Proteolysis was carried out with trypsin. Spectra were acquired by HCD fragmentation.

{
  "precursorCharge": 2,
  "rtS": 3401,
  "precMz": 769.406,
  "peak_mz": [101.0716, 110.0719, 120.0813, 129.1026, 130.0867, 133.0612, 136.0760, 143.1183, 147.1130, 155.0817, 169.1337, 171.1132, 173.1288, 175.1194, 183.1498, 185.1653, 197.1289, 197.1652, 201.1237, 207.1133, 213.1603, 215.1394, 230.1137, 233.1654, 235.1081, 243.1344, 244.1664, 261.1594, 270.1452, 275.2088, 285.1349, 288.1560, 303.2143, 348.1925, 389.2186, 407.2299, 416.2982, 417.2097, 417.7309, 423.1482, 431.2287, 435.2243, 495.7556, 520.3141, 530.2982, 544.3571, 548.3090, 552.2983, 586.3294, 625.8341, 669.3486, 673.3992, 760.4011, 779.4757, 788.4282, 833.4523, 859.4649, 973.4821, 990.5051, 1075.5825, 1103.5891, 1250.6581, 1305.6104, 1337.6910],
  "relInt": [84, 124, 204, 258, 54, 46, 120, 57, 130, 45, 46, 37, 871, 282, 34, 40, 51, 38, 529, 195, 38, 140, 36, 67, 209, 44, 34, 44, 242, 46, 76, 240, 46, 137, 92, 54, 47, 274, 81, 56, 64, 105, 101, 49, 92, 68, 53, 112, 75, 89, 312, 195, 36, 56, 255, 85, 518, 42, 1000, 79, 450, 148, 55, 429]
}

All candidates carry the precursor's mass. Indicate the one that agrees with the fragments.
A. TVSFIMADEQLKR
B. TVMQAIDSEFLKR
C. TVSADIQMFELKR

Selected: A, TVSFIMADEQLKR.

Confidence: 99%
Explained peaks:
990.51	y8
173.13	a2
201.12	b2
859.46	y7
1103.59	y9
1337.69	y11
669.35	y11++
175.12	y1
417.21	b4-H2O
788.43	y6
270.15	b3-H2O
288.16	b3
235.11	internal SF
120.08	imm. F
207.11	internal SF-CO
673.40	y5
1250.66	y10
348.19	internal SFI
552.30	y9++
435.22	b4
495.76	y8++
530.30	b5-H2O
625.83	y10++
101.07	imm. Q
544.36	y4
233.17	internal FI-CO
407.23	a4
548.31	b5
520.31	a5
416.30	y3
303.21	y2
261.16	internal FI
973.48	y8-NH3
760.40	p-H2O++